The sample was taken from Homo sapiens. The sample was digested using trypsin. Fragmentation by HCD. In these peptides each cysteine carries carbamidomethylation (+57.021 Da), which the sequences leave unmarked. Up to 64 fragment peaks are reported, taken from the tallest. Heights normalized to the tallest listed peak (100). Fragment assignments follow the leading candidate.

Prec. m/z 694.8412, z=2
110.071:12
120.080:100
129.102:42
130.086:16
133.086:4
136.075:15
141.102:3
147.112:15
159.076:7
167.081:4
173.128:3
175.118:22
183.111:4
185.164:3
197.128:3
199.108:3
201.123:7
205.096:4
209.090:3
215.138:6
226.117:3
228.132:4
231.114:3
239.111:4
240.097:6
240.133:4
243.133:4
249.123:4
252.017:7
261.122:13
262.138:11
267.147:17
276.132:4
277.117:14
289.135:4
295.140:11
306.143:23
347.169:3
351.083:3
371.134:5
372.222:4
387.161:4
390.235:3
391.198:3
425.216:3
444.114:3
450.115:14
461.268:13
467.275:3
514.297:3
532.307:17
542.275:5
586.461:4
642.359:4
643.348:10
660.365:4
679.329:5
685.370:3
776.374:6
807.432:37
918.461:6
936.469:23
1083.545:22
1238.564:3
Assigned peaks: 147.112 = y1 +K, 262.138 = y2 +D, 390.235 = y3 +K, 461.268 = y4 +A, 532.307 = y5 +A, 660.365 = y6 +Q, 807.432 = y7 +F, 936.469 = y8 +E, 1083.545 = y9 +F, 542.275 = y9^2, 159.076 = b2 +TG, 306.143 = b3 +F, 129.102 = y1-H2O, 130.086 = y1-NH3, 372.222 = y3-H2O, 514.297 = y5-H2O, 642.359 = y6-H2O, 918.461 = y8-H2O, 205.096 = int. GF, 249.123 = int. FE-CO, 276.132 = int. FQ, 277.117 = int. FE, 347.169 = int. FQA, 120.080 = imm(F)
Potential peptides:
1) TGFFEFQAAKDK (99%)
Modified residues: none
Chemical formula: C65H93N15O19
Calculated monoisotopic mass: 1387.6772 Da
Precursor error: -6.7 ppm
Matched intensity: 61%
Bonds covered: 10 of 11
Protein match: Leucine--tRNA ligase, cytoplasmic (LARS1, Q9P2J5)
Protein's organism: Homo sapiens
Measured neutral mass: 1387.668 Da
Order taken from the database: T1-G2